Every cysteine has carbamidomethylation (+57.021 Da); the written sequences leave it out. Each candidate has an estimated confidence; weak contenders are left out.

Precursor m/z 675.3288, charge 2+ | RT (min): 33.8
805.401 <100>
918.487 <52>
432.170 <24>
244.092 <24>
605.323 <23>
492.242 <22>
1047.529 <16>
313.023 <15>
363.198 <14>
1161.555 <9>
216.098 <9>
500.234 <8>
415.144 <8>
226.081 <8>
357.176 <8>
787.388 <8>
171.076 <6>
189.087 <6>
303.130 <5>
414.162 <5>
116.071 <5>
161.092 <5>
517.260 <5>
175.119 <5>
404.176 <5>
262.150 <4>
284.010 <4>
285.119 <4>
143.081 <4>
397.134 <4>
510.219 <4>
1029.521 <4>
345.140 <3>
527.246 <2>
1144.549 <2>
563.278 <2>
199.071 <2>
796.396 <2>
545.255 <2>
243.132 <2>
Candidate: STNEIEALETSR
Posterior probability: 99%
Mods: none; Formula: C54H92N16O24; Precursor error: -3.0 ppm; Protein's organism: Homo sapiens; Neutral mass: 1348.643 Da
Peak assignments: 805.401 [y7], 918.487 [y8], 432.170 [b4], 244.092 [NE internal], 605.323 [y5], 492.242 [y4], 1047.529 [y9], 363.198 [y3], 216.098 [TN internal], 415.144 [b4-NH3], 226.081 [NE-H2O internal], 357.176 [NEI internal], 787.388 [y7-H2O], 171.076 [b2-H2O], 189.087 [b2], 303.130 [b3], 414.162 [b4-H2O], 161.092 [a2], 517.260 [a5], 175.119 [y1], 404.176 [a4], 262.150 [y2], 285.119 [b3-H2O], 1029.521 [y9-H2O], 345.140 [TNE internal], 527.246 [b5-H2O], 1144.549 [y10-NH3], 545.255 [b5], 243.132 [EI internal]

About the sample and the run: Origin (species): Homo sapiens. Fragmentation was done with HCD.